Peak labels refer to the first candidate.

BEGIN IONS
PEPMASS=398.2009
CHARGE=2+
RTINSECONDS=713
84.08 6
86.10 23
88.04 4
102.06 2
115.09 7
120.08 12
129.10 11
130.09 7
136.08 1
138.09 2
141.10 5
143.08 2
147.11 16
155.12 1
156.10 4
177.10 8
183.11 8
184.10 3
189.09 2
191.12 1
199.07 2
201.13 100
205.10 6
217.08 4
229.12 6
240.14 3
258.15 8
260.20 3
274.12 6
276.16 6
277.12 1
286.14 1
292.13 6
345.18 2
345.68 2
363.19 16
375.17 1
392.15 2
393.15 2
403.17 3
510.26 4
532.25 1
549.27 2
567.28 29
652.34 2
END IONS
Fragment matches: 147.11 [y1]; 276.16 [y2]; 363.19 [y3]; 510.26 [y4]; 567.28 [y5]; 229.12 [b2]; 286.14 [b3]; 129.10 [y1-H2O]; 130.09 [y1-NH3]; 345.18 [y3-H2O]; 549.27 [y5-H2O]; 88.04 [a1]; 201.13 [a2]; 258.15 [a3]; 177.10 [GF-CO internal]; 189.09 [SE-CO internal]; 199.07 [SE-H2O internal]; 205.10 [GF internal]; 217.08 [SE internal]; 274.12 [GFS-H2O internal]; 292.13 [GFS internal]; 84.08 [immonium K-NH3]; 86.10 [immonium L/I]; 102.06 [immonium E]; 120.08 [immonium F]
Interpretation: DLGFSEK (99%)
PTMs: none
Molecular formula: C35H54N8O13
Mass error: +7.8 ppm
Share of listed intensity explained: 84%
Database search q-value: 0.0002
From protein: Adenylyl-sulfate kinase (MET14, Q02196)
Protein's organism: Saccharomyces cerevisiae
Observed mass: 794.387 Da
Residues the ladder does not order: D1-L2

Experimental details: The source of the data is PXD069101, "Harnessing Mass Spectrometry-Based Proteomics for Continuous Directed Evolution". The sample was sourced from Saccharomyces cerevisiae. The sample: method: nano C18 LC, Orbitrap Fusion DDA, label-free. The protease used was trypsin. Peptides were fragmented with HCD.